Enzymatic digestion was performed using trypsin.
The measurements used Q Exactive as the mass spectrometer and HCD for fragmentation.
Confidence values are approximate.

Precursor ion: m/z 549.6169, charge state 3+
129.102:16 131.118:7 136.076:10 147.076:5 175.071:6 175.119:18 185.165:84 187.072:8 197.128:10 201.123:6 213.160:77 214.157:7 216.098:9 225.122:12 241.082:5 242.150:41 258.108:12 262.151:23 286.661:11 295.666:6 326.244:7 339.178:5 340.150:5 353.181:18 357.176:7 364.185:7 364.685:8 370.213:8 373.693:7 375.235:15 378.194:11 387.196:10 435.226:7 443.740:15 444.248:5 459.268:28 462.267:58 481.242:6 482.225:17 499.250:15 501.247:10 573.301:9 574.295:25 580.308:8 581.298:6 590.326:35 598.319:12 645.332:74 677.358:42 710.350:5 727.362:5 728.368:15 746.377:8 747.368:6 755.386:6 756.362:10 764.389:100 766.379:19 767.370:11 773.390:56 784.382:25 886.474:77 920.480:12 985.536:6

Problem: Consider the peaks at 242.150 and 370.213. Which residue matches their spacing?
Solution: The spacing of 128.063 matches glutamine (Q), whose residue mass is 128.059.

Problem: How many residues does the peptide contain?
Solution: 15 residues.

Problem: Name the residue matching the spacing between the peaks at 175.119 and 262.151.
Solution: A gap of 87.032 fits serine (S), residue mass 87.032.

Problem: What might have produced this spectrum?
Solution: QLQEVEGVSSQSISR
Assignment confidence: very high

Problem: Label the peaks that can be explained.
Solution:
SS-CO internal 147.076
SS internal 175.071
y1+ 175.119
EG internal 187.072
SI internal 201.123
a2+ 214.157
SQ internal 216.098
b2-NH3+ 225.122
b2+ 242.150
QE internal 258.108
y2+ 262.151
y5-H2O++ 286.661
y5++ 295.666
y6++ 339.178
b3-NH3+ 353.181
QEV internal 357.176
b3+ 370.213
y7-H2O++ 373.693
y3+ 375.235
y4+ 462.267
b4-H2O+ 481.242
b4-NH3+ 482.225
b4+ 499.250
y5-NH3+ 573.301
b5-H2O+ 580.308
b5-NH3+ 581.298
y5+ 590.326
b5+ 598.319
y6+ 677.358
b6+ 727.362
y7-H2O+ 746.377
y7-NH3+ 747.368
y7+ 764.389
b7-H2O+ 766.379
b7+ 784.382
y9+ 920.480
Likely co-fragmented peptide: IVLQADGNIR, 2+, precursor 549.82. Ions: b2+ 213.160, b3+ 326.244, y4+ 459.268, y5+ 574.295, y6+ 645.332, y7+ 773.390, y8+ 886.474, y9+ 985.536